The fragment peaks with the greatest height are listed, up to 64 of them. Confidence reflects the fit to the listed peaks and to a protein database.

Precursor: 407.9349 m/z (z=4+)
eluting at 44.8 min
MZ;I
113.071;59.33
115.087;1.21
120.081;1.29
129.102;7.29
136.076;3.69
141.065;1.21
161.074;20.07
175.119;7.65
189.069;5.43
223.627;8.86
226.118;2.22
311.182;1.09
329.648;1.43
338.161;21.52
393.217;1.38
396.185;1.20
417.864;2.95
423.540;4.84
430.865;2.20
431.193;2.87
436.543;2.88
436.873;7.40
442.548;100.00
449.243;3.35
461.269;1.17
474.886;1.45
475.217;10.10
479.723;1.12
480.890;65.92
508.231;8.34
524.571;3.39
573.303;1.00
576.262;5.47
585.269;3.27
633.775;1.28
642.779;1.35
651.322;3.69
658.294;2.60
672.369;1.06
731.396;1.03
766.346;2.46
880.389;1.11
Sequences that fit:
  GMDGPRGPGEGGDRDR - very strong
Modifications: none
Formula: C62H101N25O25S
Calculated mass: 1627.7121 Da
Bond coverage: 10 of 15
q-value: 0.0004
Source protein: Plectin/eS10 N-terminal domain-containing protein (NEMVEDRAFT_v1g239161, A7RLM9)
Residues: 108-123
Organism: Nematostella vectensis
Neutral mass: 1627.710 Da
Residues whose order the peaks leave open: P5-R6, G9-E10, G11-D13, R14-D15
Ion assignments:
442.548: y13^3
480.890: y14^3
338.161: y6^2
161.074: a2
223.627: y3^2
508.231: y10^2
175.119: y1
189.069: b2
423.540: y12^3
524.571: y15^3
431.193: y8^2
658.294: y6-17
329.648: y6-17^2
479.723: y9^2
311.182: internal GPR

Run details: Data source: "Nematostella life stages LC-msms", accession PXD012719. The sample is from Nematostella vectensis. The enzyme used for digestion was trypsin. Setup: Q Exactive, HCD.